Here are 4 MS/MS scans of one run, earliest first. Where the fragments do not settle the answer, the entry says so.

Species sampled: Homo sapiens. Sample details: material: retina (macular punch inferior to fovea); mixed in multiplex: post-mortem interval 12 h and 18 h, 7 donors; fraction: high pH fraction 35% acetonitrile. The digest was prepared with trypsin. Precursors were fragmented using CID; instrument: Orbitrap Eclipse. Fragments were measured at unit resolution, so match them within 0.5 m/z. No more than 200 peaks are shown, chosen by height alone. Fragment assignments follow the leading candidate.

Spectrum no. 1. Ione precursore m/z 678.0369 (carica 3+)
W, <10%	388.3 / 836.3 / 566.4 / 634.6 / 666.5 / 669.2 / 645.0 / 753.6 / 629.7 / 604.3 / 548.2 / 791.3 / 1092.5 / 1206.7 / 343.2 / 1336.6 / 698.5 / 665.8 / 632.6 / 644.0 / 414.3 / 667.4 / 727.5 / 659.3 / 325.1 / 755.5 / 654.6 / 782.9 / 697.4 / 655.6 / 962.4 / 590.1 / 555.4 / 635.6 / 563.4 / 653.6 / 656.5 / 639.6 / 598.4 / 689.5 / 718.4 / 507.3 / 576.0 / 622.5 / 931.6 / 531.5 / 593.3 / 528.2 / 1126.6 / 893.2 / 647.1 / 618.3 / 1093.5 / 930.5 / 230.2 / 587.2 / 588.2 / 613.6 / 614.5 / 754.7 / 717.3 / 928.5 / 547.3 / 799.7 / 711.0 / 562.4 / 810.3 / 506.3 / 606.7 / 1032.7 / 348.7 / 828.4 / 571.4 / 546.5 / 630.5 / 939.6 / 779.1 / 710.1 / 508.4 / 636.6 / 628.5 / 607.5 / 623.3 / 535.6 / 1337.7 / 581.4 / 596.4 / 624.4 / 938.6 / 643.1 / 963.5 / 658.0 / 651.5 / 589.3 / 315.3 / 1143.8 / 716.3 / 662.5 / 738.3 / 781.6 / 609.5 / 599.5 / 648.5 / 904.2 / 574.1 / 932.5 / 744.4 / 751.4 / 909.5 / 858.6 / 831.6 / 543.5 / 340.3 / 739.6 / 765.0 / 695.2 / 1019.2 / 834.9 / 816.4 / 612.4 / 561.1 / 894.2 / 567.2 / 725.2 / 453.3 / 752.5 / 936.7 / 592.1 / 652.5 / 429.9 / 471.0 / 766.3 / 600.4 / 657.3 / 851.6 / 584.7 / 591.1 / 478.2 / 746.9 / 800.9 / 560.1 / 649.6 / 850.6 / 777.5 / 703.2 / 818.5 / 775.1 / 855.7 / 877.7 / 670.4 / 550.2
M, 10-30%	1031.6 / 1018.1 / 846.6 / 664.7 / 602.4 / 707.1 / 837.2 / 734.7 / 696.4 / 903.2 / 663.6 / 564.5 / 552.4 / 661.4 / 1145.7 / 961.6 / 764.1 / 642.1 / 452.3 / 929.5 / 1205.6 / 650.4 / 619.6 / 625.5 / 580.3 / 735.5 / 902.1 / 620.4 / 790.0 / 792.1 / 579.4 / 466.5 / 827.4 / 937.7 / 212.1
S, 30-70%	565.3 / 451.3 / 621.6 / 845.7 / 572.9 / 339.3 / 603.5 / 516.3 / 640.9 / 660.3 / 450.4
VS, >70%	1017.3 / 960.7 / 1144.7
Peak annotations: y1 +K[TMTpro] = 451.3, y2 +N = 565.3, y3 +M = 696.4, y4 +M = 827.4, y6 2+ +YI = 552.4, y9 2+ +PVI = 707.1, y10 2+ +N = 764.1, y11 2+ +Y = 845.7, y12 2+ +I = 902.1, y13 2+ +A = 937.7, b3 +SAA = 230.2, b4 +I = 343.2, b5 +Y = 506.3, b7 +NP = 717.3, b8 +V = 816.4, b9 +I = 929.5, b10 +Y = 1092.5, b11 +I = 1205.6, b11 2+ = 603.5, b12 +M = 1336.6, b12 2+ = 669.2, b13 2+ +M = 734.7, b14 2+ +N = 791.3, b3-H2O = 212.1, y1 13C = 452.3, y2 13C = 566.4, y3 13C = 697.4, y4 13C = 828.4, b9 13C = 930.5, b10 13C = 1093.5, b11 13C = 1206.7, b12 13C = 1337.7
Potential peptides:
1. SAAIYNPVIYIMMNK[TMTpro]: almost certain, 99%

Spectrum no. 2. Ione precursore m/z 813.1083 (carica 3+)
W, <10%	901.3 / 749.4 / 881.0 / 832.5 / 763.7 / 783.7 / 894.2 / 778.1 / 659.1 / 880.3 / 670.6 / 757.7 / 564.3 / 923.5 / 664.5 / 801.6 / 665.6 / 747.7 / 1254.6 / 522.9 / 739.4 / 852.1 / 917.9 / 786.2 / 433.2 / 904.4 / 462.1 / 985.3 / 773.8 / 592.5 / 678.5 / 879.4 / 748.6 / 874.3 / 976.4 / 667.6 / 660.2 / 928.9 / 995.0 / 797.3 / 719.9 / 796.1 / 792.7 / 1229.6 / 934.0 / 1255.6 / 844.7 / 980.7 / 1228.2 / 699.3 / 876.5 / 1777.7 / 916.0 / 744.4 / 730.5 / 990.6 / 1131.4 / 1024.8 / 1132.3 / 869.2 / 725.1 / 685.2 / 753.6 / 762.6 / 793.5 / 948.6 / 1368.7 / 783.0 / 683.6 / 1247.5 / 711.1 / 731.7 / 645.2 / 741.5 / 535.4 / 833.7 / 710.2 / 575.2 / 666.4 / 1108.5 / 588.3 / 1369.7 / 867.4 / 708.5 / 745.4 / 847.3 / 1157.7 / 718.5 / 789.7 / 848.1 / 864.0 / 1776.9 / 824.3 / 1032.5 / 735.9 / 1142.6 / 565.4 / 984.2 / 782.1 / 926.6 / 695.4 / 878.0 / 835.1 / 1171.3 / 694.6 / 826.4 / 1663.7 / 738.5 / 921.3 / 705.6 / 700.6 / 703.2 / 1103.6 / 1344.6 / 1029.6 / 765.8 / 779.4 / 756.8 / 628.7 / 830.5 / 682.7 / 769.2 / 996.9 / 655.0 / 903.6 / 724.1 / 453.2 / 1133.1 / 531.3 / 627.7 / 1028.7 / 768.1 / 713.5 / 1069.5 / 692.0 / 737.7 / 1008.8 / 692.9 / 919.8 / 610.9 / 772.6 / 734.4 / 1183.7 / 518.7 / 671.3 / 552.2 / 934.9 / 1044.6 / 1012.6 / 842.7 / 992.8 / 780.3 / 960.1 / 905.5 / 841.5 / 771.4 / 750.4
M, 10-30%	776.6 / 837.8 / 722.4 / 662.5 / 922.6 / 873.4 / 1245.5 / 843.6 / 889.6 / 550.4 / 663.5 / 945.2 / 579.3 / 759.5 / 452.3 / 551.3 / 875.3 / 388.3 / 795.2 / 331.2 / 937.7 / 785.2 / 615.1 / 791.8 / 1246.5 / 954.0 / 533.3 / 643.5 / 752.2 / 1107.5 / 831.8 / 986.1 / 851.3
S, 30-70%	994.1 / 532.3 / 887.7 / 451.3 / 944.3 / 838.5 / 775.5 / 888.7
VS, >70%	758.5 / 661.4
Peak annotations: y1 +K[TMTpro] = 451.3, y2 +L = 564.3, y3 +P = 661.4, y3 2+ = 331.2, y4 +N = 775.5, y4 2+ = 388.3, y5 +F = 922.6, y7 +NF = 1183.7, b1 +[TMTpro]-Q = 433.2, b2 +V = 532.3, b4 +PN[Deamidated] = 744.4, b5 +E = 873.4, b7 +SF = 1107.5, b8 +F = 1254.6, b9 +N = 1368.7, b10 2+ +F = 758.5, b11 2+ +F = 831.8, b12 +N = 1776.9, b13 2+ +P = 937.7, b14 2+ +L = 994.1, y3-H2O = 643.5, y11-H2O 2+ = 838.5, b10-H2O 2+ = 749.4, y1 13C = 452.3, b2 13C = 533.3, y2 13C = 565.4, y3 13C = 662.5, y4 13C = 776.6, b5 13C = 874.3, y5 13C = 923.5, b7 13C = 1108.5, b8 13C = 1255.6, b9 13C = 1369.7, b12 13C = 1777.7
Potential peptides:
1. [TMTpro]-QVPN[Deamidated]ESFFNFFNPLK[TMTpro]: more likely than not, 80%
2. [TMTpro]-Q[Deamidated]VPNESFFNFFNPLK[TMTpro]: less likely, 15%
Localization is not certain.

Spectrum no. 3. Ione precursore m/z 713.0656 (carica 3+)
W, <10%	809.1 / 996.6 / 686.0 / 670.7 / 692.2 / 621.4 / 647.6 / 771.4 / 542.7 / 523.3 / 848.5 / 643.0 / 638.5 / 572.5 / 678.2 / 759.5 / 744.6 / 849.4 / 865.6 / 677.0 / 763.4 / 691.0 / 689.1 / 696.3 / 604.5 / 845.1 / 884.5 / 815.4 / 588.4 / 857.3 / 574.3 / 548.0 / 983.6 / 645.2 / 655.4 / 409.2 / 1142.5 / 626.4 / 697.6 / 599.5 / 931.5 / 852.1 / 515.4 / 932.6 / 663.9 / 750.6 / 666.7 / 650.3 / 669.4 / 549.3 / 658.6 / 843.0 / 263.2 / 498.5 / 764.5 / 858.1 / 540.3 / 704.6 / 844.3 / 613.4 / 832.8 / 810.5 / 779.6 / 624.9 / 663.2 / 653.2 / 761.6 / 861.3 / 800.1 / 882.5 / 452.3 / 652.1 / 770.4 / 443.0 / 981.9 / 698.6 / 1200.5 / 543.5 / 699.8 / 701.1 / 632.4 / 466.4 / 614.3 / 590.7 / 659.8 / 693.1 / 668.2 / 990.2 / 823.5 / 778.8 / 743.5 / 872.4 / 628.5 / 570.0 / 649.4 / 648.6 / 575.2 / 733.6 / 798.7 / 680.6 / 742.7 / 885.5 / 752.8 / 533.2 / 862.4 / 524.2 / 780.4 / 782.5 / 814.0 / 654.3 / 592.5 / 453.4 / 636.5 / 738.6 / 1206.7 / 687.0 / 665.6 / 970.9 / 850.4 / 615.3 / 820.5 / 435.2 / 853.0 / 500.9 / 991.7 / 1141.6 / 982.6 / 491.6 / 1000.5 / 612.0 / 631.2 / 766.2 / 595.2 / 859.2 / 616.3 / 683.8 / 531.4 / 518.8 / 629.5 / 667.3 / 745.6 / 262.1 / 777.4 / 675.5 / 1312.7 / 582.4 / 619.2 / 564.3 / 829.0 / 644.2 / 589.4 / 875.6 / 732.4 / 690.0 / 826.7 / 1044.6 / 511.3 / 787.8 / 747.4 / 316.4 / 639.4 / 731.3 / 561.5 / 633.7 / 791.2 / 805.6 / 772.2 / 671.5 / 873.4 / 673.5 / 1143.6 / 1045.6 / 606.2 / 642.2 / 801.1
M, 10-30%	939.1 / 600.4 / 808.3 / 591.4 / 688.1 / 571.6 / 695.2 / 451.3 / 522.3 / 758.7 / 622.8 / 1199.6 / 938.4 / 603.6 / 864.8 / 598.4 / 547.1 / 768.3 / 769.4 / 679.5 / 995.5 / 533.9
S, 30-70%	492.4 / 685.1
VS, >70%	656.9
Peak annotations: y2 +SR = 262.1, y3 +M[Oxidation] = 409.2, y4 +I = 522.3, y5 +V = 621.4, y6 +F = 768.3, y7 +Y = 931.5, y9 +PL = 1141.6, y9 2+ = 571.6, b2 +[TMTpro]-II = 531.4, b3 +T = 632.4, b5 +TD = 848.5, b6 +F = 995.5, b7 2+ +P = 547.1, b8 2+ +L = 603.6, b9 2+ +Y = 685.1, b10 2+ +F = 758.7, b11 2+ +V = 808.3, b12 2+ +I = 864.8, b13 2+ +M[Oxidation] = 938.4
Potential peptides:
1. [TMTpro]-IITTDFPLYFVIM[Oxidation]SR as its M+1 isotope: highly likely, 85%

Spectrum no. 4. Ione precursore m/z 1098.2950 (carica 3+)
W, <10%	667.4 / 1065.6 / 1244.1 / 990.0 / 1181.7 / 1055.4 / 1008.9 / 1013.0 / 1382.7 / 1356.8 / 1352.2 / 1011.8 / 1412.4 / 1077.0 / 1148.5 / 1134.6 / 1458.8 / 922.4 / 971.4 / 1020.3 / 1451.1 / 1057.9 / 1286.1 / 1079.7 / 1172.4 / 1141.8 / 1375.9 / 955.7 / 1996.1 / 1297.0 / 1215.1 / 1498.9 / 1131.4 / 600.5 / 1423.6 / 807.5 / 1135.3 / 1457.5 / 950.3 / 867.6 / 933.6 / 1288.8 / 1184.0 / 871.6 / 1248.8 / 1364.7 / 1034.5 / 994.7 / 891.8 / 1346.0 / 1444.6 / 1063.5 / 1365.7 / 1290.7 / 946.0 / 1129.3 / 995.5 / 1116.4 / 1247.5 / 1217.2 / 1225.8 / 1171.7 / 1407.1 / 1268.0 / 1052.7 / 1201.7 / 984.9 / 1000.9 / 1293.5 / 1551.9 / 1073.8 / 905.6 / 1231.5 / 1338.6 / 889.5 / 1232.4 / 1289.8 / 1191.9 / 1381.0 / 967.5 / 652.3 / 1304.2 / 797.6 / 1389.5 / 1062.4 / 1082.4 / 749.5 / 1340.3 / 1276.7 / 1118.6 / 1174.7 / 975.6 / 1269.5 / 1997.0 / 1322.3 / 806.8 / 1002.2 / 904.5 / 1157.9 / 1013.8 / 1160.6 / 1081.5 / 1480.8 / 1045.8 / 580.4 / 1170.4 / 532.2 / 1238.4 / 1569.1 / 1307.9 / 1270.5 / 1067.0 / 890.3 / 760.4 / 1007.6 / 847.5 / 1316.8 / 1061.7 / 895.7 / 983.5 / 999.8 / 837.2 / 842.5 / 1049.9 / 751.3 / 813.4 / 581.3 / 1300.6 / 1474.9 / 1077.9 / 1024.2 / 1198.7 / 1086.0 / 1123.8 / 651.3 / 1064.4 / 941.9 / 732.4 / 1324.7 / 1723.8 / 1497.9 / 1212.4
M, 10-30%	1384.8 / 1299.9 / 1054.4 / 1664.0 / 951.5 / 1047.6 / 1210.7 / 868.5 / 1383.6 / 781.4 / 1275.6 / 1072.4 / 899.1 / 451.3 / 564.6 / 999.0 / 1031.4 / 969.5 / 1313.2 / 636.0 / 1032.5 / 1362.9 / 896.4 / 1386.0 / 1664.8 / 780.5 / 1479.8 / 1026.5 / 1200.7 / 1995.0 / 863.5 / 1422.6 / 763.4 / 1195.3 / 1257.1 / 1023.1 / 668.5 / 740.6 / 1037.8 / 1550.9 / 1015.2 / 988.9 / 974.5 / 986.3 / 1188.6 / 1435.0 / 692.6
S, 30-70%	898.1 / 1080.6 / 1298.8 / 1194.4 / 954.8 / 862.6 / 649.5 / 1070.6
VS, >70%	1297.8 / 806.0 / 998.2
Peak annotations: y1 +K[TMTpro] = 451.3, y2 +L = 564.6, y5 +NLL = 904.5, y8 +PAQ = 1200.7, y9 +P = 1297.8, y9 2+ = 649.5, y10 +S = 1384.8, y11 +L = 1497.9, y16 2+ = 1011.8, y17 2+ +A = 1047.6, b12 = 1383.6, b14 2+ +NI = 806.0, b15 +L = 1723.8, b15 2+ = 862.6, b17 2+ +AL = 954.8, b18 +S = 1995.0, b18 2+ = 998.2, b22 2+ = 1194.4, y12-H2O = 1550.9, b26-H2O 2+ = 1412.4, y14 2+ or b16 2+ = 898.1, y11-H2O or b13-H2O = 1479.8, y8 13C = 1201.7, y9 13C = 1298.8, y10 13C = 1386.0, y12-H2O 13C = 1551.9, b18 13C = 1996.1
Potential peptides:
1. [TMTpro]-GFGGAM[Oxidation]TDAAALNILALSPPAQNLLLK[TMTpro] as its M+1 isotope: highly likely, 90%